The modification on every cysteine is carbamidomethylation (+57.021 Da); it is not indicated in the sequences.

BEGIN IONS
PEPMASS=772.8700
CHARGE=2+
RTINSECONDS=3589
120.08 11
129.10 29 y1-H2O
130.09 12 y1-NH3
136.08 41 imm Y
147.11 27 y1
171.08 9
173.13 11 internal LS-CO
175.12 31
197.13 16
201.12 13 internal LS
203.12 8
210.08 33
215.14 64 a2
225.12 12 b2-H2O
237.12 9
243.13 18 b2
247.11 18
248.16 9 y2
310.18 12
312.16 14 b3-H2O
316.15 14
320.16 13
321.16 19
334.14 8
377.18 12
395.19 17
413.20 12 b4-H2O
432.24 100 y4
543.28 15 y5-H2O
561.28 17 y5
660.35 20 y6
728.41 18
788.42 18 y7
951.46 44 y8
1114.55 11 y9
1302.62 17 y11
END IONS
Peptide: ELSTYYQVEPSTK, 90%
PTMs: none | Error: -9.8 ppm | Matched intensity: 67% | Taxon: Rattus norvegicus | Precursor neutral mass: 1543.725 Da | Order not fixed by the main ion series: E1-L2, S3-T4, P10-S11

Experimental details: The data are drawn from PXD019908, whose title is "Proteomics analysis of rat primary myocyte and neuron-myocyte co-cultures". Species sampled: Rattus norvegicus. Conditions of this sample: material: neonatal cardiomyocyte and sympathetic neuron co-culture cells; treatment: co-culture with sympathetic stellate neurons. Proteins were subjected to digestion with trypsin. What were the spectra measured on? Q Exactive.